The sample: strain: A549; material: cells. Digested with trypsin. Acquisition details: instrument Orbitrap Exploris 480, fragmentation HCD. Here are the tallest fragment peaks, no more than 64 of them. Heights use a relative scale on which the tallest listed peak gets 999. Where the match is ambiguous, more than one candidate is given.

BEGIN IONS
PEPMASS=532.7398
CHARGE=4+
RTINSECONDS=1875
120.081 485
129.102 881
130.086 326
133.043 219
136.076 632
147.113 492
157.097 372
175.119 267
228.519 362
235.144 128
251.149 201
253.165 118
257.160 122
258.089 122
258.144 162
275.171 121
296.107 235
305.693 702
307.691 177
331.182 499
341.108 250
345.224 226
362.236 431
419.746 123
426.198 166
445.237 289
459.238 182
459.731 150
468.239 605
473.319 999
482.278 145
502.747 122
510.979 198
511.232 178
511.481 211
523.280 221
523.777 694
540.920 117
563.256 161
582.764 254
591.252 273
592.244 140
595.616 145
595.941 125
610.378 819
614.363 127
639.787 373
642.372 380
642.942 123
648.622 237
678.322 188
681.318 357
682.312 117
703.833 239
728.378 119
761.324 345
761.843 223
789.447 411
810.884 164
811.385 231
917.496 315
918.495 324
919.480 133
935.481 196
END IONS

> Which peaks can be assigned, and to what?
175.119 (y1); 331.182 (y5^2); 445.237 (y7^2); 502.747 (y8^2); 582.764 (y9^2); 639.787 (y10^2); 703.833 (y11^2); 810.884 (y13^2); 540.920 (y13^3); 648.622 (y15^3); 510.979 (y16^4); 157.097 (a2); 133.043 (imm(C(cam))); 136.076 (imm(Y)); 511.232 (y16^4+i); 511.481 (y16^4+2i); 811.385 (y13^2+i)

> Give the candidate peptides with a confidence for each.
SPC[Carbamidomethyl]YVDKNC[Carbamidomethyl]DLDVAC[Carbamidomethyl]RR, 0.99